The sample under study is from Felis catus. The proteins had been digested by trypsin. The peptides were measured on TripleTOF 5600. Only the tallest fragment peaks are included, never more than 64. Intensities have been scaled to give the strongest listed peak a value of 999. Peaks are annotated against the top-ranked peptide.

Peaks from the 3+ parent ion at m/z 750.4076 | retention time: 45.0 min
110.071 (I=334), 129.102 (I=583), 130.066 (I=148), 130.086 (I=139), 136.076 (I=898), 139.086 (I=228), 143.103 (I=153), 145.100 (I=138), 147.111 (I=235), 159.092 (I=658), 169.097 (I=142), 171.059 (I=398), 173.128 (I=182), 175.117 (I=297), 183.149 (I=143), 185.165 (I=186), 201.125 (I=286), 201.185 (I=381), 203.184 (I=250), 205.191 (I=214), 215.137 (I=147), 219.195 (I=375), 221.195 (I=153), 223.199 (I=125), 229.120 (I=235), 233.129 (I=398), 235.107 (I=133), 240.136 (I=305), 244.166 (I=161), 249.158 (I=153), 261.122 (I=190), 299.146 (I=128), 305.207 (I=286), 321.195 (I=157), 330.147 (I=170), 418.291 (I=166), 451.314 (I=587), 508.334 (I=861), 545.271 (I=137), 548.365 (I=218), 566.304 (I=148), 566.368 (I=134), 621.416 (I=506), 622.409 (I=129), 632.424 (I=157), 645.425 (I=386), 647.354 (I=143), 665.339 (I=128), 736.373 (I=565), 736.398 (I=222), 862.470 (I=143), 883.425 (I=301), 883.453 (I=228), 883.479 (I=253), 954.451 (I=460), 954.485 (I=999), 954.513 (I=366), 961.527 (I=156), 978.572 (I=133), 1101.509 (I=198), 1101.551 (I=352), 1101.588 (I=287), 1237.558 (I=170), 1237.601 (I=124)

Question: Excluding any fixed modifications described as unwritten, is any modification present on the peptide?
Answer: Yes, list an iTRAQ 8-plex tag on the N-terminus and an iTRAQ 8-plex tag on K15.

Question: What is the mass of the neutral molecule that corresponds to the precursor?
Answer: Neutral mass = 3 × (m/z − 1.00728) = 2248.201 Da.

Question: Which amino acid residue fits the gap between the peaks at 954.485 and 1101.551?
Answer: gap=147.066; residue=phenylalanine (F); residue mass=147.068

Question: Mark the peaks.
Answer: y1 +K(+304.21) at 451.314; y2 +G at 508.334; y3 +I at 621.416; y6 +GNW at 978.572; b4 at 736.373; b5 +F at 883.453; b6 +A at 954.485; b7 +F at 1101.551; y6-NH3 at 961.527; W immonium at 159.092

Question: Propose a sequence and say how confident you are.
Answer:
1) (+304.21)-SQTDFAFVAGNWIGK(+304.21) - 0.99

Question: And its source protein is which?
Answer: Platelet-activating factor acetylhydrolase (PAFAH2, A0ABI8APY9), residues 353 to 367.

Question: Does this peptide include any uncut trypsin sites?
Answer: None.